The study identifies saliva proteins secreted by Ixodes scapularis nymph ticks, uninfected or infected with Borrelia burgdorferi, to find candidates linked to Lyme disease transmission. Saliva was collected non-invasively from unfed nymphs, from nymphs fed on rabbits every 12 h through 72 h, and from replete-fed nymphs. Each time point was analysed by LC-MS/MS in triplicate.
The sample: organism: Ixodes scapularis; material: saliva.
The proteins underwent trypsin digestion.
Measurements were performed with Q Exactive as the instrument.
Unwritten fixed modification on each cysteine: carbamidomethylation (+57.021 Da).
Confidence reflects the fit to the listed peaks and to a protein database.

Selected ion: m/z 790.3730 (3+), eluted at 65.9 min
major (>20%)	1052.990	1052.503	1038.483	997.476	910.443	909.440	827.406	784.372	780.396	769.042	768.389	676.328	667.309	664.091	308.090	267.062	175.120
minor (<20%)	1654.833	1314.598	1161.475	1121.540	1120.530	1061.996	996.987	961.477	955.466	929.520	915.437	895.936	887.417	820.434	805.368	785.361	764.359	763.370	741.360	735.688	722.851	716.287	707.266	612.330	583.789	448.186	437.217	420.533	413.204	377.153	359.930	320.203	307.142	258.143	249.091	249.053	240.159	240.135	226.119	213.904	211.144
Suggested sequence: M[Oxidation]TQAMHPLYNKEELTEFDR (prob. 99%)
Mods: oxidation on M1
Elemental formula: C102H157N27O34S2
Precursor mass error: +6.1 ppm
Explained intensity: 51%
Backbone bonds with an ion: 13 of 18
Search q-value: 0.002
Measured neutral mass: 2368.097 Da
Peak annotations: y8 = 1038.483, y13^2 = 827.406, y5 = 667.309, y7 iso1 = 910.443, y6 = 780.396, y7 = 909.440, precursor-18^3 = 784.372, precursor-64^3 = 769.042, y1 = 175.120, y17-17^2 = 1052.503, y16^2 = 996.987, b6 = 716.287, b11-17 = 1314.598, y15^2 = 961.477, y18^3 = 741.360, y14^2 = 895.936, y6-17 = 763.370, b4 = 448.186, b2 = 249.091, y14-17^2 = 887.417, y9^2 = 583.789, y3 = 437.217, b3 = 377.153, PL internal = 211.144